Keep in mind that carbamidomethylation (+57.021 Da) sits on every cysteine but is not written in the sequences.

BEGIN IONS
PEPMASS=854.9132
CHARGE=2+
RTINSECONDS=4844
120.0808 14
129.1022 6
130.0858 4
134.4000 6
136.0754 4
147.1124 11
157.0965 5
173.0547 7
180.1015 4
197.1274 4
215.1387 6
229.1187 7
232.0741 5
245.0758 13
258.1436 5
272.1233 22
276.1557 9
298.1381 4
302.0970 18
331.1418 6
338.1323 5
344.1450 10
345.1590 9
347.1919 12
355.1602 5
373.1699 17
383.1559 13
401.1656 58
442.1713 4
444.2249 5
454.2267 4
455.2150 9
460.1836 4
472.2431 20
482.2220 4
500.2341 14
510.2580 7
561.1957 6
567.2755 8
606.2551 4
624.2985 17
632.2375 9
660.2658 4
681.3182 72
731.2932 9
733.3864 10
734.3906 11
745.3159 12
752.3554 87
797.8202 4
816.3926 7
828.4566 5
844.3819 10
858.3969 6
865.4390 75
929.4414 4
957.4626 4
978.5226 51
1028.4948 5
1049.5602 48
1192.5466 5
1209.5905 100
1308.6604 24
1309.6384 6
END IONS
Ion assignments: {"129.1022": "a2", "130.0858": "y1-NH3", "136.0754": "imm(Y)", "147.1124": "y1", "157.0965": "b2", "173.0547": "internal-GD", "229.1187": "internal-EV", "232.0741": "internal-CA", "245.0758": "internal-DE", "258.1436": "y2-H2O", "272.1233": "b3", "276.1557": "y2", "302.0970": "internal-GDE", "331.1418": "internal-VCA", "344.1450": "internal-DEV", "345.1590": "internal-CAL", "347.1919": "y3", "373.1699": "a4", "383.1559": "b4-H2O", "401.1656": "b4", "444.2249": "internal-VCAL", "460.1836": "internal-EVCA", "482.2220": "b5-H2O", "500.2341": "b5", "510.2580": "y4", "567.2755": "y5", "624.2985": "y6", "660.2658": "b6", "681.3182": "y7", "752.3554": "y8", "816.3926": "a8", "844.3819": "b8", "865.4390": "y9", "957.4626": "b9", "978.5226": "y10", "1049.5602": "y11", "1209.5905": "y12", "1308.6604": "y13"}
Proposed peptide: VGDEVCALLAGGGYAEK
Confidence: confident
Could also be: -
Modifications: only the fixed ones | Calculated monoisotopic mass: 1707.8138 Da | Share of listed intensity explained: 81% | Cleavages seen: 15 of 16 | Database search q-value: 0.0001 | Observed mass: 1707.812 Da | Order taken from the database: V1-G2

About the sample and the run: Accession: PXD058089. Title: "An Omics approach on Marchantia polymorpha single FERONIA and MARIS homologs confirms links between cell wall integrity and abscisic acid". In terms of species, the sample is from Marchantia polymorpha. Experimental condition: run type: fraction series; material: thallus with rhizoids; pooled conditions: Tak-1, Tak-2, Mpfer-1, Mpmri-1; extract: strong cation exchange fractionation; fraction: SCX fraction 6. The digestion used trypsin. How were the spectra acquired? On Q Exactive Plus, using HCD.